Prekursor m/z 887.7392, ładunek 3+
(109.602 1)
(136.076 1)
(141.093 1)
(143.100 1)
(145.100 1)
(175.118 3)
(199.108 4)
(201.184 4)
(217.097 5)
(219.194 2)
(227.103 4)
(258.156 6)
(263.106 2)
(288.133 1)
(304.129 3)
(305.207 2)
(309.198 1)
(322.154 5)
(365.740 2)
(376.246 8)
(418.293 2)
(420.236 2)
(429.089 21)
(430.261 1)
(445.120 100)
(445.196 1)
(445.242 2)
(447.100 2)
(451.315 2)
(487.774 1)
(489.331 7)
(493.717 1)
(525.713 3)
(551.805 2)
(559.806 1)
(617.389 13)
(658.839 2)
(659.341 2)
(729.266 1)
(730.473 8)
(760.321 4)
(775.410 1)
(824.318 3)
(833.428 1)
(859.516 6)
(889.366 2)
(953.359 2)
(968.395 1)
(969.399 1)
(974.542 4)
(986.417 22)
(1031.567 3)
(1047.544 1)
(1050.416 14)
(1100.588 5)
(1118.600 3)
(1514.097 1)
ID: [iTRAQ8plex]-ALQLEDGSFC[Carbamidomethyl]AVPEGSENDM[Dioxidation]R
Confidence: 35%
Next best: something else, 65%
Precursor neutral mass: 2660.196 Da
Matched peaks:
175.118	y1
305.207	intact tag
376.246	b1
489.331	b2
617.389	b3
730.473	b4
859.516	b5
974.542	b6
1031.567	b7
1100.588	b8-H2O
1118.600	b8

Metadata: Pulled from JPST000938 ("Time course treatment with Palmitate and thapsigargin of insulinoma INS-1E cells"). This one is from Rattus rattus. Experimental condition: material: INS-1E insulinoma cells; strain: INS-1E. Digestion was done with trypsin. Fragmentation by HCD; spectra measured on LTQ Orbitrap Velos.